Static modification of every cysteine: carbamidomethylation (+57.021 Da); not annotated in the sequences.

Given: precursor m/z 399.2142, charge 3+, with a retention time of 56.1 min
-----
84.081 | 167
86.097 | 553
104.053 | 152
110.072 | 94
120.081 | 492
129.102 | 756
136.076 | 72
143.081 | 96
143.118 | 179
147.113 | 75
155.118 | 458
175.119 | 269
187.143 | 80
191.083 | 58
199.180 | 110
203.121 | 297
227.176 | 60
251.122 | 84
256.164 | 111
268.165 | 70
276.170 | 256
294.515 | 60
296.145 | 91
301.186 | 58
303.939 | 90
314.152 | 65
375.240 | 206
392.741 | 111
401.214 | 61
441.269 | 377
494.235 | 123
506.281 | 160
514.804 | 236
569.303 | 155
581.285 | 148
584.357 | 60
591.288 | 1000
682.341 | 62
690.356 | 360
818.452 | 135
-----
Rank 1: VMFKVPGFDR
Probability correct: 99%
Molecular formula: C56H86N14O13S
Theoretical neutral mass: 1194.6219 Da
Error: -1.0 ppm
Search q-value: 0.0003
Source protein: Acyl-coenzyme A thioesterase 13 (Acot13, Q9CQR4)
Taxon: Mus musculus
Observed mass: 1194.621 Da
Residues whose order the peaks leave open: V1-F3, G7-D9
Assigned peaks:
175.119 y1
494.235 y4
591.288 y5
296.145 y5 2+
690.356 y6
818.452 y7
506.281 b4
401.214 y7-NH3 2+
203.121 a2
375.240 internal FKV
84.081 immonium K-NH3
104.053 immonium M
120.081 immonium F

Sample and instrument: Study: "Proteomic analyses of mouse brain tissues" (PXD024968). Origin (species): Mus musculus. Proteins were cut into peptides with trypsin. How were the spectra acquired? On Q Exactive HF, using HCD.